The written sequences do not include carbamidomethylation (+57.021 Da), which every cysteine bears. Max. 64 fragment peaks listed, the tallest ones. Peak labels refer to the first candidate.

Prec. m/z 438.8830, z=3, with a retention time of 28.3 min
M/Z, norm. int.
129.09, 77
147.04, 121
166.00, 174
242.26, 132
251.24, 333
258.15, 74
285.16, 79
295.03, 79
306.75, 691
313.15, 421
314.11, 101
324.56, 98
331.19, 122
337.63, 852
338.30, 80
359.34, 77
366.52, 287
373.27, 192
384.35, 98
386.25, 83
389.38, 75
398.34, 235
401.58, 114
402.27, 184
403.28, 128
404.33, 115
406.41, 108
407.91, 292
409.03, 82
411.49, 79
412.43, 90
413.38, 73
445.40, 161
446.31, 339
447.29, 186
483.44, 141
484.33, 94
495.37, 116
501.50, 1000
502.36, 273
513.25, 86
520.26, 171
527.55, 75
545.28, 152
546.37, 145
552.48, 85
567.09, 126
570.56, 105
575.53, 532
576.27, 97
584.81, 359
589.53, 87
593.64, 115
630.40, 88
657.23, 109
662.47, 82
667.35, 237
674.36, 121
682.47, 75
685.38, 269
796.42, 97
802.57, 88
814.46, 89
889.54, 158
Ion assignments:
129.09 → y1-H2O
147.04 → y1
251.24 → y4 2+
258.15 → y2-H2O
285.16 → a2
306.75 → y5-H2O 2+
313.15 → b2
373.27 → y6 2+
398.34 → a3
404.33 → y3
407.91 → b7 2+
445.40 → y8 2+
501.50 → y4
502.36 → y4 M+1
513.25 → b4
520.26 → b9 2+
575.53 → y10 2+
584.81 → b10 2+
630.40 → y5
667.35 → b6-H2O
685.38 → b6
796.42 → b7-H2O
802.57 → y7
814.46 → b7
889.54 → y8
Top hit: [+27.9949]-HFISGDEPKEK (90%)
Modified residues: formylation on the N-terminus
Chemical formula: C58H87N15O20
Calculated mass: 1313.6252 Da
Precursor error: +1.5 ppm
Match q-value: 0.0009
Neutral mass: 1313.627 Da

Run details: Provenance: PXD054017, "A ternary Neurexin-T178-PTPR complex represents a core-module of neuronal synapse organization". Species in the dataset: Mus musculus and Rattus norvegicus. Sample conditions: material: brain membrane fraction; treatment: affinity purification with anti-NRX1-3; method: Orbitrap Elite, CID top10. Digestion enzyme: trypsin. Fragmentation method: CID. Low-resolution MS/MS; allow 0.5 m/z on fragment masses.